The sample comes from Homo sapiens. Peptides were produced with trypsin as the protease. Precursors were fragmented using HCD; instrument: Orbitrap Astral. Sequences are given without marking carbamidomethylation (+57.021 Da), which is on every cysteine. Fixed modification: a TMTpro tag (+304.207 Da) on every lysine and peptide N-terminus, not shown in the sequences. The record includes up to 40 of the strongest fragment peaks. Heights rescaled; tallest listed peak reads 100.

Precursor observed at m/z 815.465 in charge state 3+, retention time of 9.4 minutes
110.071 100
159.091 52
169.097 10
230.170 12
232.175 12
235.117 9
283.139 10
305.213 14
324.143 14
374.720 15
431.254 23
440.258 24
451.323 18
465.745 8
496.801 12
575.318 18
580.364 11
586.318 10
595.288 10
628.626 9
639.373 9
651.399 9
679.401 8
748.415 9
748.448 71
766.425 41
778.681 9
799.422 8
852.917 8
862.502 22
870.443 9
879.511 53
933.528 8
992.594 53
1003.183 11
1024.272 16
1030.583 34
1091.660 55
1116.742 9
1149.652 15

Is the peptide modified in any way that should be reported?
No.

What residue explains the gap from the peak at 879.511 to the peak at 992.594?
The observed gap, 113.083, agrees with the residue mass of leucine or isoleucine (L/I), 113.084.

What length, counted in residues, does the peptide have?
It has 17 residues.

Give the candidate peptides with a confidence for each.
TSVSSLIVWHPANPAEK (confidence 99%)

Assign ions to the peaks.
451.323 = y1+ | 580.364 = y2+ | 651.399 = y3+ | 748.448 = y4+ | 862.502 = y5+ | 933.528 = y6+ | 1030.583 = y7+ | 679.401 = b4+ | 766.425 = b5+ | 879.511 = b6+ | 992.594 = b7+ | 1091.660 = b8+ | 1149.652 = y8-H2O+ | 575.318 = y8-H2O++ | 748.415 = b5-H2O+ | 169.097 = int. PA | 235.117 = int. HP | 283.139 = int. PAN | 324.143 = int. WH | 110.071 = immonium H | 159.091 = immonium W | 305.213 = tag ion

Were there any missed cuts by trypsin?
Missed cleavages: none.